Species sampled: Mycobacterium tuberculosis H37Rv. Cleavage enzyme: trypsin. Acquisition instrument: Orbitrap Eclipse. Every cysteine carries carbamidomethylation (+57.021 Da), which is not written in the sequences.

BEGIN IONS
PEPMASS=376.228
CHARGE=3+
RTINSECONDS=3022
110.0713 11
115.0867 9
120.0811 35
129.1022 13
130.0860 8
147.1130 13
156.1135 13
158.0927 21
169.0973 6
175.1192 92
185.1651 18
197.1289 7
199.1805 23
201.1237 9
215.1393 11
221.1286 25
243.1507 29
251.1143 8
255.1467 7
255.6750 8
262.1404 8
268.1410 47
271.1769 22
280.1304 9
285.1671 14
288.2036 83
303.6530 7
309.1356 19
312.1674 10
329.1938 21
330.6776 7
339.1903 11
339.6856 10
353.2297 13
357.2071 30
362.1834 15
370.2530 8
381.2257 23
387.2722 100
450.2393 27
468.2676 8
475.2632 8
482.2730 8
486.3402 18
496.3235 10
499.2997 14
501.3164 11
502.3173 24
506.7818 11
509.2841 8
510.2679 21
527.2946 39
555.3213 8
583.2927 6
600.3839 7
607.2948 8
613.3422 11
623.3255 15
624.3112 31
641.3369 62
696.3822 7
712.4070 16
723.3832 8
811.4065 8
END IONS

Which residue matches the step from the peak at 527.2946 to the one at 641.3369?
The match is asparagine (N): gap 114.0423, residue mass 114.0429.

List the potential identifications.
QRLENVVIR
P(correct): 99%

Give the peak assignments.
158.0927: y1-NH3; 175.1192: y1; 255.1467: b4-H2O^2; 268.1410: b2-NH3; 271.1769: y2-NH3; 285.1671: b2; 288.2036: y2; 312.1674: b5-H2O^2; 370.2530: a3; 381.2257: b3-NH3; 387.2722: y3; 468.2676: b8-NH3^2; 486.3402: y4; 499.2997: a4; 509.2841: b4-H2O; 510.2679: b4-NH3; 527.2946: b4; 600.3839: y5; 613.3422: a5; 623.3255: b5-H2O; 624.3112: b5-NH3; 641.3369: b5; 712.4070: y6-NH3; 723.3832: b6-NH3

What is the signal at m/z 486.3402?
You are looking at y4 at m/z 486.3402, which corresponds to the last 4 residues (VVIR), charge 1+.

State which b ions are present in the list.
b2, b4 and b5.

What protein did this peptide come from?
2-oxoglutarate oxidoreductase subunit KorA (korA, O53182), residues 24 to 32.

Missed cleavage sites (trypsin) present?
1, located after R2.